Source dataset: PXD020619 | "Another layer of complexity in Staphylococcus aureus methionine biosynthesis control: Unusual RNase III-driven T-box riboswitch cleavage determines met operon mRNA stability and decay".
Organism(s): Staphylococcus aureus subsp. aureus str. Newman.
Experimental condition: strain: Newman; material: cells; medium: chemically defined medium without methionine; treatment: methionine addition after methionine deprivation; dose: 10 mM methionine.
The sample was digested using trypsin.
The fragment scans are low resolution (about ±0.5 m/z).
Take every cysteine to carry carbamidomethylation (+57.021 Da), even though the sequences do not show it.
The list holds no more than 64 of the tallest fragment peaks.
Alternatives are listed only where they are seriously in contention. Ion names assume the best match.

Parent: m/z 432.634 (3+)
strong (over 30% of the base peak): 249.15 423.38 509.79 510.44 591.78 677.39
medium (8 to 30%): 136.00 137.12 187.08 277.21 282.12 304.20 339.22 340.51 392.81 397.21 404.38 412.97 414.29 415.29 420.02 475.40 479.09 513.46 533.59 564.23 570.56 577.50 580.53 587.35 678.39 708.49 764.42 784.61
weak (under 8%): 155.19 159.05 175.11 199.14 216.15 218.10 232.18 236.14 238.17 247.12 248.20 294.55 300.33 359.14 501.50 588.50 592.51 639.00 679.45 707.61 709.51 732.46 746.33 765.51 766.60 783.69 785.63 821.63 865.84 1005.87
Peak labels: y1 155.19, y3 404.38, y4 475.40, y4++ 238.17, y7 784.61, y7++ 392.81, y9++ 510.44, y10++ 591.78, b2 277.21, b6 708.49, b7 821.63, a2 249.15, imm. Y 136.00, b6 isotope 709.51, y7 isotope 785.63
Sequence: LYVK[+8.0142]PVLALK[+8.0142]K[+8.0142]
Reliability: confident, 99%
Modifications: a heavy SILAC label on K4, a heavy SILAC label on K10 and a heavy SILAC label on K11
Elemental formula: C45[13C]18H110N8[15N]6O13
Share of listed intensity explained: 42%
Bond coverage: 7 of 10
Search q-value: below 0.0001
Protein: Phosphoribosylformylglycinamidine cyclo-ligase (purM, A6QFS9)
Position in protein: 224-234
Residues the ladder does not order: V3-K4, P5-V6, L9-K10